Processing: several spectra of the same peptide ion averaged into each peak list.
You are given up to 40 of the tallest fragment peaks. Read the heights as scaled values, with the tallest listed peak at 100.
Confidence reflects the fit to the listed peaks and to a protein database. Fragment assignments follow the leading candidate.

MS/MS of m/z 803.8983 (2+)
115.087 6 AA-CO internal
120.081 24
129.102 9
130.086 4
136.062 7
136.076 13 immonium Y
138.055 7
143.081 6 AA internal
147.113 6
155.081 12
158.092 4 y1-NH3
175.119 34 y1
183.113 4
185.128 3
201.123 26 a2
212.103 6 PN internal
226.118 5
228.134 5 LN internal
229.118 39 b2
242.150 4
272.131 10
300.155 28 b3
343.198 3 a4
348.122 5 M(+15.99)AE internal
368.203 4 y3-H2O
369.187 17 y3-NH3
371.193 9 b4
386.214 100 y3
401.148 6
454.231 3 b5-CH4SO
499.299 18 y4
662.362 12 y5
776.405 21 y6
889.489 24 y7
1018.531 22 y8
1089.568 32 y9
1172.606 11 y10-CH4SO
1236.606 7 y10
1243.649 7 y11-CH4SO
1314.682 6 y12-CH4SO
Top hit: VEAAM(+15.99)AELNYIPNR
Conf.: 0.99
Modifications: oxidation on M5
Molecular formula: C69H111N19O23S
Share of listed intensity explained: 82%
Bonds covered: 11 of 13
Protein: Lactose operon repressor (lacI, P03023)
Residues whose order the peaks leave open: V1-E2, P12-N13

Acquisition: The sample was sourced from Escherichia coli. Fragmentation method: HCD.